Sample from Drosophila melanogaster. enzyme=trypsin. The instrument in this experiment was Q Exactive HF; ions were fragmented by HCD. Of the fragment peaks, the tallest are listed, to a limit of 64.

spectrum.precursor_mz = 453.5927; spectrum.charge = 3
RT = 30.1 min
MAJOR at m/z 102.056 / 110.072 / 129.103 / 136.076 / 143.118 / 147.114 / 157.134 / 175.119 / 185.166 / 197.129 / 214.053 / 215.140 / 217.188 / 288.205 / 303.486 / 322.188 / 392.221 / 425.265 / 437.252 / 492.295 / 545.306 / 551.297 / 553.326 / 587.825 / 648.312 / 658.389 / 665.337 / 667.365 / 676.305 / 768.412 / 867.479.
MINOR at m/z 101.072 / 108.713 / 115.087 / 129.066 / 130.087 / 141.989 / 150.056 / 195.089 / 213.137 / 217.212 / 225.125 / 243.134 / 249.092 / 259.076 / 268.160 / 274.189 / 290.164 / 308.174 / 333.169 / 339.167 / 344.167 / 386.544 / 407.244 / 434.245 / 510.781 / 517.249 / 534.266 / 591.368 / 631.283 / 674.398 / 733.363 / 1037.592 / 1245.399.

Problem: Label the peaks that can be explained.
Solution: 101.072 -> imm. Q, 110.072 -> imm. H, 157.134 -> a_2, 175.119 -> y_1, 213.137 -> y_3++, 288.205 -> y_2, 308.174 -> internal-IHG, 322.188 -> b_3, 392.221 -> y_10+++, 407.244 -> internal-HGLV, 425.265 -> y_3, 434.245 -> y_7++, 492.295 -> b_5, 510.781 -> y_9-NH3++, 553.326 -> y_4, 587.825 -> y_10++, 591.368 -> b_6, 667.365 -> y_5, 674.398 -> b_7-H2O, 768.412 -> y_6, 867.479 -> y_7, 1037.592 -> y_9

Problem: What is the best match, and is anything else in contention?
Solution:
1. AIHGLVTNQHLR (near certain, 99%)